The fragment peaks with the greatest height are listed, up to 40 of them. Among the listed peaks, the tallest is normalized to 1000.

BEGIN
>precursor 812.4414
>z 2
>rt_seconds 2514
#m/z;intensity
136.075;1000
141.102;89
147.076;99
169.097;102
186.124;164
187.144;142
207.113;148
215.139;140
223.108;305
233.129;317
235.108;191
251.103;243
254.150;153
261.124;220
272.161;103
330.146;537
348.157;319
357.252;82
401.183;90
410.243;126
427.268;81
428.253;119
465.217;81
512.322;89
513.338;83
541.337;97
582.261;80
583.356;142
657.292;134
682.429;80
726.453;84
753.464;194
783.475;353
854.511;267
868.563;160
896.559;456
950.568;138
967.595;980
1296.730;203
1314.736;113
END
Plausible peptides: {"ITGLGVK(+57.02)GIAPYSYAG": "90%"}
Mods: carbamidomethylation on K7; Chemical formula: C75H118N18O22; Explained intensity: 83%; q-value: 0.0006; Organism: Mus musculus; Stretches of unproven order: I1-T2, L4-V6, P11-S13, A15-G16
Fragment assignments: 136.08 [immonium Y], 967.60 [b10], 330.15 [int. PYS-H2O], 896.56 [b9], 783.48 [b8], 348.16 [int. PYS], 233.13 [int. PY-CO], 223.11 [int. YS-CO], 251.10 [int. YS], 261.12 [int. PY], 1296.73 [b13-H2O], 235.11 [int. YA], 868.56 [a9], 254.15 [b3-H2O], 207.11 [int. YA-CO], 187.14 [a2], 215.14 [b2], 950.57 [b10-NH3], 657.29 [y6], 1314.74 [b13], 272.16 [b3], 169.10 [int. AP], 147.08 [y2], 541.34 [b6], 141.10 [int. AP-CO], 726.45 [b7], 513.34 [a6], 427.27 [int. K(+57.02)GIA], 582.26 [int. PYSYA]

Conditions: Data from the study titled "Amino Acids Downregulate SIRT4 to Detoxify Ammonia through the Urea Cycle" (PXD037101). Origin (species): Mus musculus. FASP digestion with trypsin, immunoaffinity enrichment of carbamyl-lysine peptides with a pan-anti-carbamyl lysine antibody, desalting; nanoLC C18 reversed-phase on an Orbitrap Fusion Lumos, data-dependent acquisition with HCD fragmentation. Protease used: trypsin. Instrument: Orbitrap Fusion Lumos; fragmentation: HCD.